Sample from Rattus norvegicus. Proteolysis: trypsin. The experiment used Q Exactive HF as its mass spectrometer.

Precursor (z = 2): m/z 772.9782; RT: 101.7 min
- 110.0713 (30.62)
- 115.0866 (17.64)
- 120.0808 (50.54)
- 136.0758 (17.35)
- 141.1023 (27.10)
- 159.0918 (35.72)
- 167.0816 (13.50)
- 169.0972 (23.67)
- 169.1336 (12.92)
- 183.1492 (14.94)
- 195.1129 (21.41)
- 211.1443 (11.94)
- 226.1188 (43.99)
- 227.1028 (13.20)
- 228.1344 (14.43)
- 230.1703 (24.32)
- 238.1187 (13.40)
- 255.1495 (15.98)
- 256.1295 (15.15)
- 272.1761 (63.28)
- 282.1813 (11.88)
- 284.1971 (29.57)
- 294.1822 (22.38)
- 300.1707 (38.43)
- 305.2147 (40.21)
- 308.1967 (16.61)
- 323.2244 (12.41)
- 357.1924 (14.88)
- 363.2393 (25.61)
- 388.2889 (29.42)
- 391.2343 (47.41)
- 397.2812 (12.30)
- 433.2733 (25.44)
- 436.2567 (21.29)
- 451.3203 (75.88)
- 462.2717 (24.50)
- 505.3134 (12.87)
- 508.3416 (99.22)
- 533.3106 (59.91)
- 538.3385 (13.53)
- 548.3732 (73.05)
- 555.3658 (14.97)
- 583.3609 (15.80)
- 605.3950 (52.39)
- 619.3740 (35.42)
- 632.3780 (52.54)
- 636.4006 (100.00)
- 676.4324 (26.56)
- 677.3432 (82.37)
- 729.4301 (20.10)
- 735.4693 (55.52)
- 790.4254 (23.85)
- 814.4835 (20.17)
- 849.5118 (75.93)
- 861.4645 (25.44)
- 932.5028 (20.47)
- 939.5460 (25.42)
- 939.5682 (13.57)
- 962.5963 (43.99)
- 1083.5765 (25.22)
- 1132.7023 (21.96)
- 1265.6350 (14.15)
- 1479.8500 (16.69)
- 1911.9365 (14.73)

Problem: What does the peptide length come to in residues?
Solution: 11 residues long.

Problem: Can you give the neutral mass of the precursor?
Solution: 1543.942 Da, i.e. (m/z − 1.00728) × 2.

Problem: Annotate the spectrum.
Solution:
y1 +K[+304.2071] 451.3203
y2 +G 508.3416
y3 +Q 636.4006
y4 +V 735.4693
y5 +N 849.5118
y6 +L 962.5963
y7++ +L 538.3385
y8 +G 1132.7023
b2 +WL 300.1707
b5 +LGL 583.3609
y3-NH3 619.3740
a2 272.1761
a5 555.3658
int LLG 284.1971
int LLGL 397.2812
immonium W 159.0918
tag ion 305.2147

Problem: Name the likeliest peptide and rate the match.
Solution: WLLGLLNVQGK[+304.2071], confident, 99%

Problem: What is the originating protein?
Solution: Malonyl-CoA decarboxylase, mitochondrial (Mlycd, Q920F5), residues 336 to 346.

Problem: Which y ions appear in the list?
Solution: y1, y2, y3, y4, y5, y6, y7 and y8.

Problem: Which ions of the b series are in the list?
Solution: b2 and b5.